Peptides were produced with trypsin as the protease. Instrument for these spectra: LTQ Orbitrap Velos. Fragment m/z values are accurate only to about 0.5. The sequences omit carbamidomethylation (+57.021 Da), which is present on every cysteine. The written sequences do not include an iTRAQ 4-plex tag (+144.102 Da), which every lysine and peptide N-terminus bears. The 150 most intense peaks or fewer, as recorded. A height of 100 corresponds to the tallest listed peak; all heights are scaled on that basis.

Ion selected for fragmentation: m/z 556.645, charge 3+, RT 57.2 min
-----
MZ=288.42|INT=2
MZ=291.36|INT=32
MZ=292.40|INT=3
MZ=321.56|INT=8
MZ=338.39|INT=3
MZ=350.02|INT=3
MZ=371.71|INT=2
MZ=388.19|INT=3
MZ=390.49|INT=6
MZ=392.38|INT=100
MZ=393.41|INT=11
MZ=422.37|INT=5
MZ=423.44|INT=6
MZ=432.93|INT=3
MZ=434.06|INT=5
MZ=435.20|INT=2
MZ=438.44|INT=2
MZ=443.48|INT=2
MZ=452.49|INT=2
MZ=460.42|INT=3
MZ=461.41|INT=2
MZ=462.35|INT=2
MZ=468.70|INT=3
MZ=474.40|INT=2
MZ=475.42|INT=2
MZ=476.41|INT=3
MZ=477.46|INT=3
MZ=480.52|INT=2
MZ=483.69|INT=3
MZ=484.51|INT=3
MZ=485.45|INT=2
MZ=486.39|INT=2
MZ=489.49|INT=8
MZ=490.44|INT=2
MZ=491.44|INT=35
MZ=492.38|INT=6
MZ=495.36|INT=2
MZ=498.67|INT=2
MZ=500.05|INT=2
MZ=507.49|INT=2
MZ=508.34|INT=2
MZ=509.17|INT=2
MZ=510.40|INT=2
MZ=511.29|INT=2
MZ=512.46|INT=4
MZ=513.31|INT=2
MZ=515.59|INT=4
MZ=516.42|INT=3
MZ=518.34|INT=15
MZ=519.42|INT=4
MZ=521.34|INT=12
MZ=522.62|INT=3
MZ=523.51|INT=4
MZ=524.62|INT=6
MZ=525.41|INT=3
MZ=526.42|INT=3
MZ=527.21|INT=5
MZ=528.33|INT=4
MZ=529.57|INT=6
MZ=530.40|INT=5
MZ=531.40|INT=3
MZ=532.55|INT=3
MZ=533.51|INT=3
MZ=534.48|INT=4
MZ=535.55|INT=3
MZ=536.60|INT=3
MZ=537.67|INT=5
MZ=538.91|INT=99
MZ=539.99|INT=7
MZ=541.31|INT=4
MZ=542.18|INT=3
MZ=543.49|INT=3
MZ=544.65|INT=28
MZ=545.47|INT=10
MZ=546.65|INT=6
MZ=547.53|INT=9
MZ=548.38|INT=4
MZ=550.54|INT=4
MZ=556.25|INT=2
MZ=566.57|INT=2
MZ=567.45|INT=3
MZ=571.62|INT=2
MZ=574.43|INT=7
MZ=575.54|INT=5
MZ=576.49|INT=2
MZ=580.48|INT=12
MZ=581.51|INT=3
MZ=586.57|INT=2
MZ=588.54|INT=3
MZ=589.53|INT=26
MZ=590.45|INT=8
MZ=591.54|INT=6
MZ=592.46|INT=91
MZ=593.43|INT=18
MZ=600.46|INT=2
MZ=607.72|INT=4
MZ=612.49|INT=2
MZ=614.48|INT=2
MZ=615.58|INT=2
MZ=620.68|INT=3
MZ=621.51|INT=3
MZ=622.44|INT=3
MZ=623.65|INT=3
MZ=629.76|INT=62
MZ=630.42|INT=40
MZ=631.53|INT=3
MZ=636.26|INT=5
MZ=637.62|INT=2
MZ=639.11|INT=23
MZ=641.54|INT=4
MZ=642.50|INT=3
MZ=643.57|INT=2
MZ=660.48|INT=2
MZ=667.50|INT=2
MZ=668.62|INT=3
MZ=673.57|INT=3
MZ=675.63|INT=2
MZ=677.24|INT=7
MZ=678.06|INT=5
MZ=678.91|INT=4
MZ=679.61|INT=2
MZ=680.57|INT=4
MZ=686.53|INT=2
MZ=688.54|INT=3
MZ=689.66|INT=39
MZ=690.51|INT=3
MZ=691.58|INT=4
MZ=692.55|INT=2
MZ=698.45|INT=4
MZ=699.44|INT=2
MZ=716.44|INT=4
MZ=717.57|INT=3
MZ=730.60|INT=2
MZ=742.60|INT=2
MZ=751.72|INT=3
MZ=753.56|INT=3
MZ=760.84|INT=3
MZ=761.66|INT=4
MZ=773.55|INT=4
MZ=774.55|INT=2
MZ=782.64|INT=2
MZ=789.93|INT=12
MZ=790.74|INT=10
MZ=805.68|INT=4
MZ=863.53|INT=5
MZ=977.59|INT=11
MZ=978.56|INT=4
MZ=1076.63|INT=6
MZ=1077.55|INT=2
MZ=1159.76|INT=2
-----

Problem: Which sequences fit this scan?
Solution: STGGAPTFNVTVTK [confident]

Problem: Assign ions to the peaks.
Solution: 291.36 [y1], 392.38 [y2], 393.41 [y2 iso1], 489.49 [b9^2], 491.44 [y3], 492.38 [y3 iso1], 518.34 [b5], 519.42 [b5 iso1], 538.91 [b10^2], 580.48 [b11-H2O^2], 589.53 [b11^2], 592.46 [y4], 593.43 [y4 iso1], 639.11 [b12^2], 689.66 [b13^2], 691.58 [y5], 692.55 [y5 iso1], 716.44 [b7], 863.53 [b8], 977.59 [b9], 978.56 [b9 iso1], 1076.63 [b10], 1077.55 [b10 iso1]